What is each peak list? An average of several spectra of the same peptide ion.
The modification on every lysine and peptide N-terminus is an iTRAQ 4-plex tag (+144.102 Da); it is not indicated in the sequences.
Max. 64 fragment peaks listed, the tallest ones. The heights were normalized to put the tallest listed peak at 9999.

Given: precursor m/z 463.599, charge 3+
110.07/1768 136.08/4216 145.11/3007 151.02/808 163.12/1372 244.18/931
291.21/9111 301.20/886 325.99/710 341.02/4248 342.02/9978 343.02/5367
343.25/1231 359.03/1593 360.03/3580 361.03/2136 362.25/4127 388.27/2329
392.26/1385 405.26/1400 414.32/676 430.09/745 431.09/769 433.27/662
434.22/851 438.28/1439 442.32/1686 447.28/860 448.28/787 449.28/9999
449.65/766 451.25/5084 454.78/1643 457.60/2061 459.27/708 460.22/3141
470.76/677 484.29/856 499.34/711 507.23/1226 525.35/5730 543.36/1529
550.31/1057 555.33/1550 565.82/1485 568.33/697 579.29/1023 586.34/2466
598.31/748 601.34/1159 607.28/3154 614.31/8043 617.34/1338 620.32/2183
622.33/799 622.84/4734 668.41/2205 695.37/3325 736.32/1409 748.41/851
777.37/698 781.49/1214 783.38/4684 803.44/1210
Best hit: VVVTMEHSAK
Est. probability: 99%
Mods: only the fixed ones; Elemental formula: C55[13C]6H105N15[15N]2O17S; Backbone bonds with an ion: 8 of 9
Interpreted peaks:
y3 449.28
y1 291.21
b4-H2O 525.35
y2 362.25
cleaved tag 145.11
y4 586.34
prec-H2O^3 457.60
imm. H 110.07
b3 442.32
b4 543.36
b2 343.25
b6 803.44
b1 244.18
y4-H2O 568.33
b7^2 470.76
a3 414.32

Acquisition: Species sampled: Plasmodium falciparum. Fragmented using HCD.